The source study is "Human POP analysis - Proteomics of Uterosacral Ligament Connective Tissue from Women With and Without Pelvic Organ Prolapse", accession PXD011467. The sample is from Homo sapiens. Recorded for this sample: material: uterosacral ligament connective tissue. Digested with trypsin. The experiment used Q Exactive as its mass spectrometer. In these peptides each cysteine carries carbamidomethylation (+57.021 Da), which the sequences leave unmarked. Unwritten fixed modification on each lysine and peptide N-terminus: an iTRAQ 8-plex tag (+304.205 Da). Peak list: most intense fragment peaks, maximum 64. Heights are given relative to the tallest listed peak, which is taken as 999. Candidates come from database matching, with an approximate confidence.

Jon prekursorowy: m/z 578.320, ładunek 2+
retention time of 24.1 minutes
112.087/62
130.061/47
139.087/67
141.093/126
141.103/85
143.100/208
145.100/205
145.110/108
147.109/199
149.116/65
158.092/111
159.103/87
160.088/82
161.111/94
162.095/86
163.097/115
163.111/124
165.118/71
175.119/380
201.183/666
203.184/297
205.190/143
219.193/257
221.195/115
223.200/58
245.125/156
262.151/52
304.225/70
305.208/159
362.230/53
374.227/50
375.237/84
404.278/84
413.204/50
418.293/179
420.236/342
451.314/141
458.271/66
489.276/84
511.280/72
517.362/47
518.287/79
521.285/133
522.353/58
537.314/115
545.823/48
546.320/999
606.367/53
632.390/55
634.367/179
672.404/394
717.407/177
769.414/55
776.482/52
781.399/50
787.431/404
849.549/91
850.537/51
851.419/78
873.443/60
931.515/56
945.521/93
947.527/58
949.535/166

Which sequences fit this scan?
#1 DTLM[+15.9949]ISR | 98%

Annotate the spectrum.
{"immonium R-NH3": 112.087, "y1-NH3": 158.092, "y1": 175.119, "y2-NH3": 245.125, "y2": 262.151, "y3": 375.237, "b1": 420.236, "y4-CH4SO": 458.271, "b2": 521.285, "parent-CH4SO++": 546.320, "a3": 606.367, "b3": 634.367, "y6-CH4SO": 672.404, "b4-CH4SO": 717.407, "b4": 781.399}

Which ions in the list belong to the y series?
y1, y2 and y3.

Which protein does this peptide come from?
Immunoglobulin gamma-1 heavy chain (P0DOX5), residues 251 to 257; it is shared, with other genes numbering 4.

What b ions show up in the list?
b1, b2, b3 and b4.